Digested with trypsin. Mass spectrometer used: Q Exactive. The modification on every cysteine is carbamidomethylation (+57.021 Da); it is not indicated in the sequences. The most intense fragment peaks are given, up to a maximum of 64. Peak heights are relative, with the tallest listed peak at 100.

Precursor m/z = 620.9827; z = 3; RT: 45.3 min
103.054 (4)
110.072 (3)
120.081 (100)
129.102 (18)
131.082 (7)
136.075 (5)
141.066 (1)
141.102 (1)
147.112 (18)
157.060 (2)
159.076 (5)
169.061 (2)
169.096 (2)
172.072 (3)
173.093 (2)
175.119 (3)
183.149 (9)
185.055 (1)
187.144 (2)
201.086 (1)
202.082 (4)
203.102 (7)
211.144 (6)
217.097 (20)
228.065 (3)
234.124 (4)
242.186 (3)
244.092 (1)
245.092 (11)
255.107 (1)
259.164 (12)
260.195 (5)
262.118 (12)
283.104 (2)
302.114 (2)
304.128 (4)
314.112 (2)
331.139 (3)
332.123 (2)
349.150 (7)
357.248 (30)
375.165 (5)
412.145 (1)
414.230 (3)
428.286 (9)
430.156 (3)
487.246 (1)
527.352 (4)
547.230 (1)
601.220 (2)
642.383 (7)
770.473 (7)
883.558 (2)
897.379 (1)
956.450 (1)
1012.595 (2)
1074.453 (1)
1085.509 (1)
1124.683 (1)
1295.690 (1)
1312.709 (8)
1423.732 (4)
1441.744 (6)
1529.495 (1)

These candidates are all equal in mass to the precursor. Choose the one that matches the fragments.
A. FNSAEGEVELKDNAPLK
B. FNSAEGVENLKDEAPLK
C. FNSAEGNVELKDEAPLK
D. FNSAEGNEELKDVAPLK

Best fit: D
Matched b and y ions: 8 for A, 8 for B, 8 for C and 13 for D.

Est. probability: 99%
Annotation: y1 147.11 | y2 260.20 | y3 357.25 | y4 428.29 | y5 527.35 | y6 642.38 | y7 770.47 | y8 883.56 | y9 1012.60 | y12 1312.71 | y13 1441.74 | b2 262.12 | b3 349.15 | y1-H2O 129.10 | y2-H2O 242.19 | y12-NH3 1295.69 | y13-H2O 1423.73 | b2-NH3 245.09 | b3-H2O 331.14 | b3-NH3 332.12 | a2 234.12 | internal-SA-CO 131.08 | internal-SA-H2O 141.07 | internal-AP-CO 141.10 | internal-SA 159.08 | internal-AP 169.10 | internal-GN 172.07 | internal-AE-CO 173.09 | internal-PL-CO 183.15 | internal-AE 201.09 | internal-NS 202.08 | internal-PL 211.14 | internal-NE 244.09 | internal-KDVA 414.23 | internal-EGNE 430.16 | immonium F 120.08